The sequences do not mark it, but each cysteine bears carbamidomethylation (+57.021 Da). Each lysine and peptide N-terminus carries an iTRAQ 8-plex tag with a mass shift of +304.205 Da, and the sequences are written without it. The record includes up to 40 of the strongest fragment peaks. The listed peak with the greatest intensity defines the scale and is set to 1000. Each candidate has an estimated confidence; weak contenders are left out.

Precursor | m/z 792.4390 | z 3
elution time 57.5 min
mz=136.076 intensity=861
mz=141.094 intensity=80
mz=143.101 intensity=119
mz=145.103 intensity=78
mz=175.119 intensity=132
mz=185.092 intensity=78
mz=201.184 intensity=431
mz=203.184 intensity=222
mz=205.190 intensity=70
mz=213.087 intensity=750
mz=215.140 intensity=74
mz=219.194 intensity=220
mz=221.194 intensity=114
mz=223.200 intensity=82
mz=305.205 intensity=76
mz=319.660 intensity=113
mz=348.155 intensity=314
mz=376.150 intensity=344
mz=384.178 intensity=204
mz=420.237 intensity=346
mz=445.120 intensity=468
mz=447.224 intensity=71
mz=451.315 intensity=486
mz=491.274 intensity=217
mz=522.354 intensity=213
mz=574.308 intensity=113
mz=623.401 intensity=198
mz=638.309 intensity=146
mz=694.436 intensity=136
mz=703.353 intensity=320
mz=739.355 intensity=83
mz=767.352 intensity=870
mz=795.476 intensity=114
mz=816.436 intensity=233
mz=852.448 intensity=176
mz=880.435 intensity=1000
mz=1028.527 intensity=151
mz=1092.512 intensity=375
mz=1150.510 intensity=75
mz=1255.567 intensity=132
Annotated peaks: {"y1 +K": 451.315, "y2 +A": 522.354, "y3 +T": 623.401, "y4 +A": 694.436, "y5 +T": 795.476, "b1 +D": 420.237, "b2 +A": 491.274, "b3 +M(+15.99)": 638.309, "b4 +E": 767.352, "b5 +L": 880.435, "b7 +PD": 1092.512, "b8 +Y": 1255.567, "b3-CH4SO": 574.308, "b4-CH4SO": 703.353, "b5-CH4SO": 816.436, "b7-CH4SO": 1028.527, "a4": 739.355, "a5": 852.448, "int PD-CO": 185.092, "int PD": 213.087, "int LT": 215.140, "int PDY": 376.150, "Y immonium": 136.076}
Suggested sequence: DAM(+15.99)ELPDYVLLTATAK
Confidence: confident
Modified residues: oxidation on M3 | Elemental formula: C92[13C]14H175N23[15N]2O33S | Precursor error: +1.5 ppm | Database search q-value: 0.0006 | Residues the ladder does not order: P6-D7, V9-L11

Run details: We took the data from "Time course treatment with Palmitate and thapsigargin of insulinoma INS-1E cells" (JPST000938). Sample origin: Rattus rattus. Sample conditions: material: INS-1E insulinoma cells; strain: INS-1E. Peptides were produced with trypsin as the protease. Run on LTQ Orbitrap Velos, fragmented with HCD.